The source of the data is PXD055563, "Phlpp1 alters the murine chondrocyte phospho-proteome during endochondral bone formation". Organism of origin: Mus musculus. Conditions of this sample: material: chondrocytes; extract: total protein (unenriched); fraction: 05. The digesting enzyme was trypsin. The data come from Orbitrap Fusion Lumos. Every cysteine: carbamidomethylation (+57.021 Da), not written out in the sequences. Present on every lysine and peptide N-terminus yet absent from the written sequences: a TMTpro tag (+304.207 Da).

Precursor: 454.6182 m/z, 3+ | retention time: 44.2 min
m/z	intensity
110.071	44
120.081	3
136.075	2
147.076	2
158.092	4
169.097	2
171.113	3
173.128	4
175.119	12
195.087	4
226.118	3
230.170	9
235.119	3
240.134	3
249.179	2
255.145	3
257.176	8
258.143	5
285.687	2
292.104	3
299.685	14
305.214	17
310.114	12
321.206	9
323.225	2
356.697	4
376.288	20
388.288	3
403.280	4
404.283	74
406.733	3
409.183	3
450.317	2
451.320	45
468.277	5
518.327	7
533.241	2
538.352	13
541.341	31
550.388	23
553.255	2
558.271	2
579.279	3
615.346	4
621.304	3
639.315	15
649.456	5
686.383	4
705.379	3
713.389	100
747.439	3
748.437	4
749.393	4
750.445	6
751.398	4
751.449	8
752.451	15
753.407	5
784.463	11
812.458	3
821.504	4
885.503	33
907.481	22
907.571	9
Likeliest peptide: VHGDVVK, near certain, 99%
Molecular formula: C49[13C]14H106N12[15N]4O16
Precursor mass error: +0.3 ppm
Explained intensity: 60%
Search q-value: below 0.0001
Source protein: Inositol 1,4,5-trisphosphate-gated calcium channel ITPR3 (Itpr3, P70227)
Protein positions: 111-117
Order not shown by the fragments: none
Ions assigned:
451.320 y1
550.388 y2
649.456 y3
821.504 y5
404.283 b1
541.341 b2
299.685 b3^2+
713.389 b4
812.458 b5
406.733 b5^2+
376.288 a1
784.463 a5
195.087 int(HG)
310.114 int(HGD)
409.183 int(HGDV)
110.071 Imm-H
305.214 cleaved tag